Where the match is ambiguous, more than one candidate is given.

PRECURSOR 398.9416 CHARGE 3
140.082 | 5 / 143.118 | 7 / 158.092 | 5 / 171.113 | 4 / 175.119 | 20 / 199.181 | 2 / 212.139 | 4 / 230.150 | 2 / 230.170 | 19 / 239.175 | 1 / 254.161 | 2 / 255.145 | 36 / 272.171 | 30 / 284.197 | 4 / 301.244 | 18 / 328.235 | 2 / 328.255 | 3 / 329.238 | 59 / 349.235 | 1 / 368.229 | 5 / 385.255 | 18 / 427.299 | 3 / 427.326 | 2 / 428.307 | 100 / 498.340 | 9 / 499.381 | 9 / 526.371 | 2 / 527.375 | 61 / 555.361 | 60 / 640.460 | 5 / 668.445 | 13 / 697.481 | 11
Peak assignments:
143.12	int(LG-CO)
158.09	y1-NH3+
171.11	int(LG)
175.12	y1+
230.17	cleaved tag
254.16	y2-H2O+
255.15	y2-NH3+
272.17	y2+
284.20	int(LGL)
301.24	a1+
329.24	b1+
368.23	y3-NH3+
385.26	y3+
428.31	b2+
498.34	y4+
499.38	a3+
527.38	b3+
555.36	y5+
640.46	b4+
668.45	y6+
697.48	b5+
Putative IDs:
#1 (+229.16)-VVVLGLLPR - 99%
Mods: a TMT 6/10/11-plex tag on the N-terminus; Elemental formula: C54[13C]4H104N13[15N]O12; Calculated monoisotopic mass: 1193.8063 Da; Precursor mass error: -2.8 ppm; Share of listed intensity explained: 95%; Backbone bonds with an ion: 8 of 8; Source protein: Platelet-activating factor acetylhydrolase IB subunit alpha1 (PAFAH1B3, Q15102); Residues: 133-141; Neutral mass: 1193.803 Da; Residues the ladder does not order: none

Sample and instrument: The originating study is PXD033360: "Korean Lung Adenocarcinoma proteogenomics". Sample from Homo sapiens. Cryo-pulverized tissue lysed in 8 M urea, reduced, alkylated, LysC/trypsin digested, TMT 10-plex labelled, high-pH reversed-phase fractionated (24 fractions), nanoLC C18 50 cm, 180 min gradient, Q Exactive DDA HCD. Conditions of this sample: material: lung tissue; clinical group: never-smoker lung adenocarcinoma without EGFR or ALK alteration; extract: tryptic peptides, high-pH reversed-phase fraction, global proteome; fraction: 14. The digestion used trypsin. Spectra from Q Exactive, fragmentation method HCD.